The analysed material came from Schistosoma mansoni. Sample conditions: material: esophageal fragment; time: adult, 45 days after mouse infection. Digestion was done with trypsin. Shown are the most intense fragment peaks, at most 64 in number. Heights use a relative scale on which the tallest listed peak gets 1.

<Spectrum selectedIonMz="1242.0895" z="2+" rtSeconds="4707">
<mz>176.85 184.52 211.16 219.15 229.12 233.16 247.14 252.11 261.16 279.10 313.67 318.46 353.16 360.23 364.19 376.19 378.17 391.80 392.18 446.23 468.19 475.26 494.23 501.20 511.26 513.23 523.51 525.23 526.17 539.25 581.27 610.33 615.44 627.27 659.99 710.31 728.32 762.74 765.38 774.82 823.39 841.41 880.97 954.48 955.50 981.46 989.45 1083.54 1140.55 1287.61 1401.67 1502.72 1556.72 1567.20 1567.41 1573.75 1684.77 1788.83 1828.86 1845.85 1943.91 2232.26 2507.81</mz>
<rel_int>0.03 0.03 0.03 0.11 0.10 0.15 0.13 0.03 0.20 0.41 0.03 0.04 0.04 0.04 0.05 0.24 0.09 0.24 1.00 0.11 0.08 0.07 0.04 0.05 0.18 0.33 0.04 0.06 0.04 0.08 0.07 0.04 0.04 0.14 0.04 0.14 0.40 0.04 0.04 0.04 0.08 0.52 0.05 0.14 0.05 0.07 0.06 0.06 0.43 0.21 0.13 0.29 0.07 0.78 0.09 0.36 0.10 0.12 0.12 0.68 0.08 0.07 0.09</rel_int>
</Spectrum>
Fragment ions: internal-FV-CO = 219.15; internal-DL = 229.12; internal-LF-CO = 233.16; internal-FV = 247.14; internal-NH = 252.11; internal-LF = 261.16; b2+ = 279.10; internal-TNH = 353.16; internal-LFV = 360.23; a3+ = 364.19; internal-DLF = 376.19; b3+ = 392.18; internal-TNHD = 468.19; internal-DLFV = 475.26; a4+ = 511.26; y4+ = 513.23; b4+ = 539.25; y5+ = 627.27; y6-H2O+ = 710.31; y6+ = 728.32; y7-H2O+ = 823.39; y7+ = 841.41; y8+ = 954.48; b9+ = 981.46; y9+ = 1083.54; y10+ = 1140.55; y11+ = 1287.61; y12+ = 1401.67; y13+ = 1502.72; y14-NH3+ = 1556.72; y14+ = 1573.75; y15-NH3+ = 1684.77; y16+ = 1788.83; y17-NH3+ = 1828.86; y17+ = 1845.85
Likeliest peptide: YDLFVGSQATNFGEILTNHDEL
P(correct): 0.99
Modified residues: none; Intensity explained: 75%; Backbone bonds with an ion: 16 of 21; Taxon: Schistosoma mansoni; Neutral mass: 2482.164 Da; Order not shown by the fragments: Y1-D2, S7-Q8, H19-L22